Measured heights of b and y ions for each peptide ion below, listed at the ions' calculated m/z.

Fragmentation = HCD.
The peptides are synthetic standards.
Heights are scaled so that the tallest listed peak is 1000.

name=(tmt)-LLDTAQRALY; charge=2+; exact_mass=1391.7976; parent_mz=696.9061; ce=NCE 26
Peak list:
peak 182.081 / 50 <y(1)>
peak 295.165 / 40 <y(2)>
peak 343.254 / 270 <b(1)>
peak 456.338 / 180 <b(2)>
peak 514.309 / 280 <b(7)++>
peak 549.827 / 190 <b(8)++>
peak 571.365 / 1000 <b(3)>
peak 606.369 / 510 <b(9)++>
peak 650.362 / 40 <y(5)>
peak 672.413 / 90 <b(4)>
peak 721.399 / 70 <y(6)>
peak 743.450 / 140 <b(5)>
peak 822.447 / 1000 <y(7)>
peak 871.509 / 90 <b(6)>
peak 937.474 / 180 <y(8)>
peak 1050.558 / 330 <y(9)>

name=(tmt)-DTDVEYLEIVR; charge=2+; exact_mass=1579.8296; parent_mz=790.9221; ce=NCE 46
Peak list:
peak 175.119 / 660 <y(1)>
peak 274.187 / 100 <y(2)>
peak 345.197 / 270 <b(1)>
peak 387.271 / 200 <y(3)>
peak 446.245 / 70 <b(2)>
peak 516.314 / 50 <y(4)>
peak 561.272 / 1000 <b(3)>
peak 629.398 / 40 <y(5)>
peak 660.340 / 370 <b(4)>
peak 789.383 / 950 <b(5)>
peak 792.461 / 120 <y(6)>
peak 921.504 / 20 <y(7)>
peak 952.446 / 360 <b(6)>
peak 1020.572 / 140 <y(8)>
peak 1065.530 / 60 <b(7)>
peak 1135.599 / 20 <y(9)>
peak 1194.573 / 30 <b(8)>
peak 1236.647 / 50 <y(10)>

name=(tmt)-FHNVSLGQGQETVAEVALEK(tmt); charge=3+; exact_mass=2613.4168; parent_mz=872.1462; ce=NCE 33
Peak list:
peak 314.674 / 80 <b(3)++>
peak 364.208 / 70 <b(4)++>
peak 376.276 / 920 <y(1)>
peak 407.724 / 130 <b(5)++>
peak 505.318 / 560 <y(2)>
peak 514.298 / 110 <b(2)>
peak 556.806 / 270 <b(8)++>
peak 585.317 / 250 <b(9)++>
peak 618.402 / 680 <y(3)>
peak 628.340 / 120 <b(3)>
peak 649.346 / 310 <b(10)++>
peak 689.440 / 1000 <y(4)>
peak 713.867 / 640 <b(11)++>
peak 727.409 / 280 <b(4)>
peak 764.391 / 430 <b(12)++>
peak 788.508 / 410 <y(5)>
peak 813.925 / 240 <b(13)++>
peak 814.441 / 320 <b(5)>
peak 844.457 / 100 <y(14)++>
peak 849.444 / 380 <b(14)++>
peak 913.965 / 300 <b(15)++>
peak 917.551 / 320 <y(6)>
peak 927.525 / 290 <b(6)>
peak 988.588 / 580 <y(7)>
peak 1087.656 / 160 <y(8)>
peak 1112.605 / 120 <b(8)>

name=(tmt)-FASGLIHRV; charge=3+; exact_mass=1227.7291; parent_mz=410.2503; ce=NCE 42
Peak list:
peak 206.127 / 210 <y(3)++>
peak 262.669 / 20 <y(4)++>
peak 274.187 / 290 <y(2)>
peak 377.239 / 910 <b(1)>
peak 411.246 / 870 <y(3)>
peak 448.276 / 680 <b(2)>
peak 524.330 / 390 <y(4)>
peak 535.308 / 780 <b(3)>
peak 592.329 / 1000 <b(4)>
peak 637.414 / 50 <y(5)>
peak 694.436 / 50 <y(6)>
peak 705.413 / 70 <b(5)>
peak 781.468 / 20 <y(7)>

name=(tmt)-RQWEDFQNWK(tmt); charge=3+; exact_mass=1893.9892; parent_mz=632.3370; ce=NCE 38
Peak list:
peak 193.639 / 20 <b(1)++>
peak 257.669 / 40 <b(2)++>
peak 350.708 / 30 <b(3)++>
peak 376.276 / 410 <y(1)>
peak 386.271 / 50 <b(1)>
peak 415.230 / 100 <b(4)++>
peak 472.743 / 1000 <b(5)++>
peak 514.330 / 20 <b(2)>
peak 546.277 / 70 <b(6)++>
peak 562.355 / 230 <y(2)>
peak 610.307 / 160 <b(7)++>
peak 667.328 / 110 <b(8)++>
peak 676.398 / 200 <y(3)>
peak 804.457 / 50 <y(4)>
peak 829.452 / 30 <b(4)>
peak 944.479 / 100 <b(5)>
peak 951.525 / 80 <y(5)>
peak 1066.552 / 10 <y(6)>
peak 1091.547 / 20 <b(6)>
peak 1219.606 / 10 <b(7)>
peak 1333.649 / 20 <b(8)>

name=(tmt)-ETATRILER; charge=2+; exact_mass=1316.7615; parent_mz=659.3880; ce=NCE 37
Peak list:
peak 175.119 / 1000 <y(1)>
peak 304.162 / 49 <y(2)>
peak 359.213 / 213 <b(1)>
peak 394.727 / 115 <b(5)++>
peak 417.246 / 49 <y(3)>
peak 460.260 / 98 <b(2)>
peak 480.285 / 279 <y(8)++>
peak 507.811 / 115 <b(7)++>
peak 530.330 / 115 <y(4)>
peak 531.298 / 148 <b(3)>
peak 572.332 / 394 <b(8)++>
peak 632.345 / 66 <b(4)>
peak 788.446 / 82 <b(5)>
peak 959.563 / 98 <y(8)>
peak 1014.615 / 49 <b(7)>
peak 1143.657 / 590 <b(8)>

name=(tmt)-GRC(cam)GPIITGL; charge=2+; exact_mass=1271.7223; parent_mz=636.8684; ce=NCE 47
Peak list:
peak 132.102 / 296 <y(1)>
peak 189.123 / 444 <y(2)>
peak 287.192 / 111 <b(1)>
peak 290.171 / 111 <y(3)>
peak 379.202 / 1000 <b(5)++>
peak 435.745 / 629 <b(6)++>
peak 443.293 / 185 <b(2)>
peak 492.287 / 111 <b(7)++>
peak 542.810 / 56 <b(8)++>
peak 660.345 / 148 <b(4)>
peak 757.398 / 222 <b(5)>
peak 870.482 / 296 <b(6)>

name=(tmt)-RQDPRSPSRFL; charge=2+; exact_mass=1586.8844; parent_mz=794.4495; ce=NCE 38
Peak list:
peak 386.271 / 80 <b(1)>
peak 480.275 / 80 <y(8)++>
peak 514.330 / 30 <b(2)>
peak 619.356 / 50 <y(5)>
peak 629.357 / 1000 <b(3)>
peak 655.368 / 50 <b(9)++>
peak 706.388 / 60 <y(6)>
peak 728.902 / 20 <b(10)++>
peak 882.511 / 10 <b(5)>
peak 959.542 / 460 <y(8)>

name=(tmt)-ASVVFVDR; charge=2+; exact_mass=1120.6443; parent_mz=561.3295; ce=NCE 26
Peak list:
peak 175.119 / 1000 <y(1)>
peak 290.146 / 20 <y(2)>
peak 301.207 / 120 <b(1)>
peak 388.239 / 40 <b(2)>
peak 487.308 / 120 <b(3)>
peak 536.283 / 30 <y(4)>
peak 586.376 / 300 <b(4)>
peak 635.351 / 40 <y(5)>
peak 733.445 / 260 <b(5)>
peak 734.420 / 70 <y(6)>
peak 821.452 / 140 <y(7)>
peak 832.513 / 170 <b(6)>
peak 947.540 / 920 <b(7)>

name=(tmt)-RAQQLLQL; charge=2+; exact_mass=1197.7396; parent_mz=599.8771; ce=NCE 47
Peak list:
peak 132.102 / 180 <y(1)>
peak 260.160 / 30 <y(2)>
peak 357.216 / 1000 <b(4)++>
peak 386.271 / 150 <b(1)>
peak 413.758 / 360 <b(5)++>
peak 457.308 / 230 <b(2)>
peak 470.301 / 90 <b(6)++>
peak 585.367 / 380 <b(3)>
peak 713.426 / 560 <b(4)>
peak 826.510 / 180 <b(5)>
peak 939.594 / 30 <b(6)>